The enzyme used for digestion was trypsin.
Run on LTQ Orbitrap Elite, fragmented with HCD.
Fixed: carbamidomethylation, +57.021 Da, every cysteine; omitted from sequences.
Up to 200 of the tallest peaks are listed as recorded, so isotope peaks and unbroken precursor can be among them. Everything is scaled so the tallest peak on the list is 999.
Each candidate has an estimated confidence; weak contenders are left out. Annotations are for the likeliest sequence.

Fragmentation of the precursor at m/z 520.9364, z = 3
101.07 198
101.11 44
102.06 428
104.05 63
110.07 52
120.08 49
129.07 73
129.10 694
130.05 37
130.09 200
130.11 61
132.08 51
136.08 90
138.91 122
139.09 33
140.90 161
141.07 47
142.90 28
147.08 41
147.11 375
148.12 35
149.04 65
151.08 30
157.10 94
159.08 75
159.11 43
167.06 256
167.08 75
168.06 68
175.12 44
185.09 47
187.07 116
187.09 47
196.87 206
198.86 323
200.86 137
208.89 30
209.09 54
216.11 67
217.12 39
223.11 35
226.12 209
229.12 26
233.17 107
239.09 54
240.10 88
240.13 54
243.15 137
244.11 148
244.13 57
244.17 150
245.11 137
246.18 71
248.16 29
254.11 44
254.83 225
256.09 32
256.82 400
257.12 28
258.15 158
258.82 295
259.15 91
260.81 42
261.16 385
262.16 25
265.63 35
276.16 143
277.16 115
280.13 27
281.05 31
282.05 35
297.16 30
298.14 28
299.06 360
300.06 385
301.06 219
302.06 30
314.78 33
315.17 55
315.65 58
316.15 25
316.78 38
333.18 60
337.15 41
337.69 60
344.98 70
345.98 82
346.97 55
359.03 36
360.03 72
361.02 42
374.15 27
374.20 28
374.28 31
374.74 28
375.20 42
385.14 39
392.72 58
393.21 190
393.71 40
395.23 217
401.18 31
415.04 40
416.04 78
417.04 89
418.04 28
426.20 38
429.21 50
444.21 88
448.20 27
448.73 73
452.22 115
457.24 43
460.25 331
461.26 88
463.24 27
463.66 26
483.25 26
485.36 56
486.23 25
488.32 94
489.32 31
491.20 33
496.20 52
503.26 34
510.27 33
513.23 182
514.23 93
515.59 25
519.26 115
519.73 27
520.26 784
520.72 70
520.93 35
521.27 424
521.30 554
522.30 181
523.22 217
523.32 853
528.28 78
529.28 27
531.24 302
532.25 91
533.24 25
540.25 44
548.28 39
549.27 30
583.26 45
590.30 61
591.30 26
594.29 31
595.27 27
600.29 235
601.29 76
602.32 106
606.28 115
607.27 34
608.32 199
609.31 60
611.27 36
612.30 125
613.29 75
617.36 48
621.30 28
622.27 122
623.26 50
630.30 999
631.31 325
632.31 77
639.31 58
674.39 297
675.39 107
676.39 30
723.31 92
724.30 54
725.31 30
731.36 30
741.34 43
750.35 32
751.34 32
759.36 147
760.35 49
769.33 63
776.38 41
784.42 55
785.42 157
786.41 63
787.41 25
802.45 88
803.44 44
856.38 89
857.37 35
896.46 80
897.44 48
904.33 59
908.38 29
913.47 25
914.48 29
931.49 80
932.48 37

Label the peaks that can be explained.
129.10 [y1-18] | 102.06 [immonium E] | 147.11 [y1] | 531.24 [b5] | 674.39 [y6] | 130.09 [y1-17] | 101.07 [immonium Q] | 393.21 [y7-17^2+] | 513.23 [b5-18] | 785.42 [y7-17] | 759.36 [b7] | 612.30 [b6-18] | 675.39 [y6 isotope] | 488.32 [y4] | 532.25 [b5 isotope] | 444.21 [b4] | 802.45 [y7] | 931.49 [y8] | 613.29 [b6-17] | 246.18 [y2] | 130.11 [y1-18 isotope] | 337.69 [y6^2+] | 392.72 [y7-18^2+] | 315.17 [b3] | 803.44 [y7 isotope] | 101.11 [a1] | 457.24 [y8-18^2+] | 393.71 [y7-17^2+ isotope] | 426.20 [b4-18] | 148.12 [y1 isotope] | 520.93 [prec^3+] | 489.32 [y4 isotope] | 374.28 [y3] | 676.39 [y6 2nd isotope] | 731.36 [a7] | 297.16 [b3-18] | 914.48 [y8-18 isotope] | 298.14 [b3-17] | 257.12 [b5-18^2+] | 913.47 [y8-18] | 316.15 [int ESV]

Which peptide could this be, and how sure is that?
KGEESVEQGENKVK, 99%

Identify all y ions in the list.
y1, y2, y3, y4, y6, y7 and y8.

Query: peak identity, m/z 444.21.
What appears at m/z 444.21 is b4, namely the first 4 residues (KGEE), charge 1+.

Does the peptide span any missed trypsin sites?
2, namely after K1 and K12.